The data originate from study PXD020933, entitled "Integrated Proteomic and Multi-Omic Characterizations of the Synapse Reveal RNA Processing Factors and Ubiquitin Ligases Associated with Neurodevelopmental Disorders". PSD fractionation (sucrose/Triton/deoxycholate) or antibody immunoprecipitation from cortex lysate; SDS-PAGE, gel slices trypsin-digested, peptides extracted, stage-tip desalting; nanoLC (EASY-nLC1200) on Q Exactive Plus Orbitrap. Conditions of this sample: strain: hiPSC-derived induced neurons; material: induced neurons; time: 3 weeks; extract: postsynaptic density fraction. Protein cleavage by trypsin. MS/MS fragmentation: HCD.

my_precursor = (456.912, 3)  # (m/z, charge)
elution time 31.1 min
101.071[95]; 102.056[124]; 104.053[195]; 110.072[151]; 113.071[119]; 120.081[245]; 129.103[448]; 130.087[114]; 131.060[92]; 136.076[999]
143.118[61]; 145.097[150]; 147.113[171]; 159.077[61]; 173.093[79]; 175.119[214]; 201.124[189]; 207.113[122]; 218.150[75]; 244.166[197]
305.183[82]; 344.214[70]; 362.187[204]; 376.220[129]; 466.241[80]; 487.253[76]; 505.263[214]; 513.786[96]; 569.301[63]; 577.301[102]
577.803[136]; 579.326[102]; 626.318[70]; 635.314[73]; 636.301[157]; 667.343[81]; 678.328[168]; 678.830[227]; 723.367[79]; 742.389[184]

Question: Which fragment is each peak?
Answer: [(136.076, "immonium Y"), (129.103, "y1-H2O"), (505.263, "y5"), (104.053, "immonium M"), (201.124, "y2-NH3"), (147.113, "y1"), (636.301, "y6"), (376.220, "y4"), (102.056, "immonium E"), (130.087, "y1-NH3"), (101.071, "a1"), (305.183, "y3"), (487.253, "y5-H2O"), (218.150, "y2")]

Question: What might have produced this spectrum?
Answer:
* QLKVTYMEASAK (confidence 99%)

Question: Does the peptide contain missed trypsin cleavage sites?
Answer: 1, C-terminal to K3.

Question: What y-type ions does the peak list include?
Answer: y1, y2, y3, y4, y5 and y6.

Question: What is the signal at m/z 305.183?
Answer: The m/z 305.183 peak is y3, meaning the last 3 residues (SAK), charge 1+.

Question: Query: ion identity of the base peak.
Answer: m/z 136.076 is identified as immonium Y, representing the immonium ion of tyrosine.